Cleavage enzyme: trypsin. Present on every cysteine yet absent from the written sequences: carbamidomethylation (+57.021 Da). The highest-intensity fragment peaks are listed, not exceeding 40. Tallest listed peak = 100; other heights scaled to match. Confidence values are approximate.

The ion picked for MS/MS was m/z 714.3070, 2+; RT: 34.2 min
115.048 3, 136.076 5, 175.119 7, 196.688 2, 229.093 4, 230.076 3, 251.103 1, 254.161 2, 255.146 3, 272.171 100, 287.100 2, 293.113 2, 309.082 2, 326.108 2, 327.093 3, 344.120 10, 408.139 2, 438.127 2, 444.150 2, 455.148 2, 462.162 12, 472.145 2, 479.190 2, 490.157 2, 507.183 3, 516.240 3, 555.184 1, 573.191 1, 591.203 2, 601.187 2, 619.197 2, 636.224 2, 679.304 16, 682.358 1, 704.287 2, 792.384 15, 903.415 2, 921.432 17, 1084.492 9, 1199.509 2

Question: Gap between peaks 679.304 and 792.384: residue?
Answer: The gap equals 113.080 and corresponds to leucine or isoleucine (L/I), which has a residue mass of 113.084.

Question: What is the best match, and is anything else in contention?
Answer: GGNDYEIYEDPR
How sure: 0.99
Next best: -

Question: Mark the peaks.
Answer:
175.119  y1
272.171  y2
516.240  y4
679.304  y5
792.384  y6
921.432  y7
1084.492  y8
1199.509  y9
115.048  b2
229.093  b3
344.120  b4
507.183  b5
636.224  b6
254.161  y2-H2O
255.146  y2-NH3
903.415  y7-H2O
326.108  b4-H2O
327.093  b4-NH3
490.157  b5-NH3
619.197  b6-NH3
479.190  a5
230.076  internal ND
287.100  internal GND
293.113  internal YE
408.139  internal DYE
136.076  imm. Y